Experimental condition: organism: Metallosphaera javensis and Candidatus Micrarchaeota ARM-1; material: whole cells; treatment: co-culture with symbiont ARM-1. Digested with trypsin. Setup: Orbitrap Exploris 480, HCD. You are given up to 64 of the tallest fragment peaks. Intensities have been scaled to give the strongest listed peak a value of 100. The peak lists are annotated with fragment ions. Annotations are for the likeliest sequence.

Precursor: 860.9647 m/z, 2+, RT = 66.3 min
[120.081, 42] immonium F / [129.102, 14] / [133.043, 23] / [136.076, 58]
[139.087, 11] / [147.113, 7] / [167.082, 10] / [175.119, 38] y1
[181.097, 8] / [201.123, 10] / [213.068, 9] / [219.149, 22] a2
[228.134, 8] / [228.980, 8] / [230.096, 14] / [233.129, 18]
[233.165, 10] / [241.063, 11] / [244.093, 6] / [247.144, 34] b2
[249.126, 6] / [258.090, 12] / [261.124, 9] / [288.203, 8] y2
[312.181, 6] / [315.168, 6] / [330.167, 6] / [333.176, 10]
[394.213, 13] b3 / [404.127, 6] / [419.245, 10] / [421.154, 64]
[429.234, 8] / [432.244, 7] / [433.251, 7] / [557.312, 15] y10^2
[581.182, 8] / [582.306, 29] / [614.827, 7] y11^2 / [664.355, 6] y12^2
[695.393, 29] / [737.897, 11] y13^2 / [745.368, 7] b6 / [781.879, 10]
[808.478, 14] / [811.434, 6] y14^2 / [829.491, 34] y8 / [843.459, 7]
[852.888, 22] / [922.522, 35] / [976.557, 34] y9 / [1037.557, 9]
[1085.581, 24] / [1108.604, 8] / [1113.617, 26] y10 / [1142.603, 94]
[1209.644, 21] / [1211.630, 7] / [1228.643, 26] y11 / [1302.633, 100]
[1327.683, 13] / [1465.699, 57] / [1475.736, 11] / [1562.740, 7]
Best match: VFFVDHFGNVALSLR
P(correct): 0.99
PTMs: none | Formula: C82H121N21O20 | Calculated mass: 1719.9097 Da | Precursor mass error: +3.0 ppm | Matched intensity: 27% | Backbone bonds with an ion: 9 of 14 | Measured neutral mass: 1719.915 Da | Residues whose order the peaks leave open: G8-S13